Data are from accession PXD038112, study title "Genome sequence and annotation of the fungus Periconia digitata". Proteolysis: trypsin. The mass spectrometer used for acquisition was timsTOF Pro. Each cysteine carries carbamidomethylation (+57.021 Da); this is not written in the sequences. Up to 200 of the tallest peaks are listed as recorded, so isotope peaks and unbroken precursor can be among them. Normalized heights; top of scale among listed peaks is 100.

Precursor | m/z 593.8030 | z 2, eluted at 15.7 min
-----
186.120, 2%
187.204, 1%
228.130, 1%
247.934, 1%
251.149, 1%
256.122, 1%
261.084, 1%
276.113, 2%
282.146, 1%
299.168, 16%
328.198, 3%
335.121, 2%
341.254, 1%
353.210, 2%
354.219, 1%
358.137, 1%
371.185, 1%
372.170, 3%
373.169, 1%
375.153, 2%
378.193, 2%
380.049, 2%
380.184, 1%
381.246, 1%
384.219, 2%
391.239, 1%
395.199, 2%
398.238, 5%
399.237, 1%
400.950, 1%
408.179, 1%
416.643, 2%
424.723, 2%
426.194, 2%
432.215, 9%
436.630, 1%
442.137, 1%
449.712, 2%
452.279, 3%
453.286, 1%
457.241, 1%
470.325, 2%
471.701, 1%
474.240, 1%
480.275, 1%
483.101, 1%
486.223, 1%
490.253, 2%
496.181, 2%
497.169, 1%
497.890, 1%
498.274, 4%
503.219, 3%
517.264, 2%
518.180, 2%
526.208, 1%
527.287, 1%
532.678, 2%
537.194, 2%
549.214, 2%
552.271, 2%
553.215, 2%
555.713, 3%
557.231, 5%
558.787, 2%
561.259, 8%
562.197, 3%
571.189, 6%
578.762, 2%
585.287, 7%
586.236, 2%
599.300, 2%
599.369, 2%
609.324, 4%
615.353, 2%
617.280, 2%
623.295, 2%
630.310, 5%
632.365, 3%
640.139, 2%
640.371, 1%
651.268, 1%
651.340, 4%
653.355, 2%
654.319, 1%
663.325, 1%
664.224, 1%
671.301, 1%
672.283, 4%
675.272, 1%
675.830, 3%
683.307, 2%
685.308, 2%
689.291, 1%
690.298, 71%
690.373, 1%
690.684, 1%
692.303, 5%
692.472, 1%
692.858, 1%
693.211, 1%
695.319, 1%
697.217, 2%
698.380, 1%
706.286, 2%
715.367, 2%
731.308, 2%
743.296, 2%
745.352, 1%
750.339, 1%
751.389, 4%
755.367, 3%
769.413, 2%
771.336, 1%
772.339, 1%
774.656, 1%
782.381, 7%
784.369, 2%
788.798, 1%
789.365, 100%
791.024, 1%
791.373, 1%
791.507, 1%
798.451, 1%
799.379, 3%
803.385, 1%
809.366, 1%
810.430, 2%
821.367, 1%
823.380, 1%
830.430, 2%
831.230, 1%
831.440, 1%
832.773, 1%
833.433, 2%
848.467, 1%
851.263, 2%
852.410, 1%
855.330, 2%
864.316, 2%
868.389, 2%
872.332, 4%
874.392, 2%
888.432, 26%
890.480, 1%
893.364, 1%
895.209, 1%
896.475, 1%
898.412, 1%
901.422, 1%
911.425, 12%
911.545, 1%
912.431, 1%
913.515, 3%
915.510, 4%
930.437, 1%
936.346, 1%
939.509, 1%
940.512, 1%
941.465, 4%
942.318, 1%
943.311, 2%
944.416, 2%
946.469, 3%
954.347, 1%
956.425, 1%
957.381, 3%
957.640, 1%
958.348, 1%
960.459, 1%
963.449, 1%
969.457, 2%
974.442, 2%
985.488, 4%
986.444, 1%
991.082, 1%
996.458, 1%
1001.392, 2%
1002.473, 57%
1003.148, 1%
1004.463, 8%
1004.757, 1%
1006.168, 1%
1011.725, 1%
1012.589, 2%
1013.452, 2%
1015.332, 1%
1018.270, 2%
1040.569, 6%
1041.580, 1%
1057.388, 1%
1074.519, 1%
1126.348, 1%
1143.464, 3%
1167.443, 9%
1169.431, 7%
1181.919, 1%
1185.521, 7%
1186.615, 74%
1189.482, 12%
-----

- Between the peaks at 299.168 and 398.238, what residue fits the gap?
  The match is valine (V): gap 99.070, residue mass 99.068.

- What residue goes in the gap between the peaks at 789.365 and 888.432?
  The interval measures 99.067 and matches valine (V), residue mass 99.068.

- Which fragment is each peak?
  int IN = 228.130 | b3 = 299.168 | b4 = 398.238 | y4 = 432.215 | b5-NH3 = 480.275 | y5 = 561.259 | prec-NH3^2+ = 585.287 | y6-H2O = 672.283 | y6 = 690.298 | y7 = 789.365 | y8 = 888.432 | y9 = 1002.473

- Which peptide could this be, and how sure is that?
  AINVVEEGEAR [99%]
Probable co-eluting peptide: REQIIEGLTK, charge 2, m/z 593.84; its peaks: b4 = 527.287 | b5 = 640.371 | b6 = 769.413 | b8 = 939.509 | b9 = 1040.569